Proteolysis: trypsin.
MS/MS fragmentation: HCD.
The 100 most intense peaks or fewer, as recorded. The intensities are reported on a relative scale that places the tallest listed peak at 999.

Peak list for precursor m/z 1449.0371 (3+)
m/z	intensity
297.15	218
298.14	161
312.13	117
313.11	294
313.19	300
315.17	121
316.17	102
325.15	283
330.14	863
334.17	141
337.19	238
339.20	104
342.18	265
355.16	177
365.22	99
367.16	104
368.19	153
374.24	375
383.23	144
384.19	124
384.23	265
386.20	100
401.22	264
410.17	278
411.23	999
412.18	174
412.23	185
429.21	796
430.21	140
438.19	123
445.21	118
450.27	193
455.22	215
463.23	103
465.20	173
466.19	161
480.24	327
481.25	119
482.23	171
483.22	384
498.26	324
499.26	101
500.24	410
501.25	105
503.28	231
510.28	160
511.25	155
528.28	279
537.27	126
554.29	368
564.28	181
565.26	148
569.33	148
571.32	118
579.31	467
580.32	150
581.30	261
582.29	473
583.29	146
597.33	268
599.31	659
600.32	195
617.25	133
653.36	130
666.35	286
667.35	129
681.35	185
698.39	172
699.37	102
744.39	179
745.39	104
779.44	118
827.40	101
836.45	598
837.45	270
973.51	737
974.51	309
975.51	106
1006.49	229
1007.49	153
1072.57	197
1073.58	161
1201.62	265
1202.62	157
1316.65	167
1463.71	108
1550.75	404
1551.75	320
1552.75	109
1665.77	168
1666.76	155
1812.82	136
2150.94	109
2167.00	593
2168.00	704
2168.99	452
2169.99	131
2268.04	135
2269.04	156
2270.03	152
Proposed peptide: AVSQNVVPALESVFFDLNFTPNE[Methyl]FDSFDEVHGLYEGGIK (prob. 85%)
Monoisotopic mass: 4344.0903 Da; Precursor mass error: -0.2 ppm; Bonds covered: 19 of 38; Residues the ladder does not order: A1-Q4, P8-F19, P21-E23, G36-K39
What each peak is: 374.24 -> y4, 503.28 -> y5, 666.35 -> y6, 779.44 -> y7, 836.45 -> y8, 973.51 -> y9, 1072.57 -> y10, 1201.62 -> y11, 1316.65 -> y12, 1463.71 -> y13, 1550.75 -> y14, 1665.77 -> y15, 1812.82 -> y16, 2167.00 -> y19, 2268.04 -> y20, 386.20 -> b4, 500.24 -> b5, 599.31 -> b6, 698.39 -> b7, 528.28 -> y10-NH3++, 368.19 -> b4-H2O, 482.23 -> b5-H2O, 483.22 -> b5-NH3, 581.30 -> b6-H2O, 582.29 -> b6-NH3, 681.35 -> b7-NH3, 571.32 -> a6, 297.15 -> int(VSQ-H2O), 313.19 -> int(NVV), 315.17 -> int(VSQ), 316.17 -> int(SVF-H2O), 330.14 -> int(SQN), 334.17 -> int(SVF), 342.18 -> int(QNV), 355.16 -> int(PNE[Methyl]), 410.17 -> int(FFD), 411.23 -> int(PALE), 429.21 -> int(VSQN), 481.25 -> int(SVFF), 498.26 -> int(PALES), 597.33 -> int(PALESV), 617.25 -> int(PNE[Methyl]FD), 412.23 -> int(PALE) isotope, 430.21 -> int(VSQN) isotope, 499.26 -> int(PALES) isotope, 501.25 -> b5 isotope, 583.29 -> b6-NH3 isotope, 600.32 -> b6 isotope, 667.35 -> y6 isotope, 837.45 -> y8 isotope, 974.51 -> y9 isotope, 975.51 -> y9 2nd isotope, 1073.58 -> y10 isotope, 1202.62 -> y11 isotope, 1551.75 -> y14 isotope, 1552.75 -> y14 2nd isotope, 1666.76 -> y15 isotope, 2168.00 -> y19 isotope, 2168.99 -> y19 2nd isotope, 2169.99 -> y19 3rd isotope, 2269.04 -> y20 isotope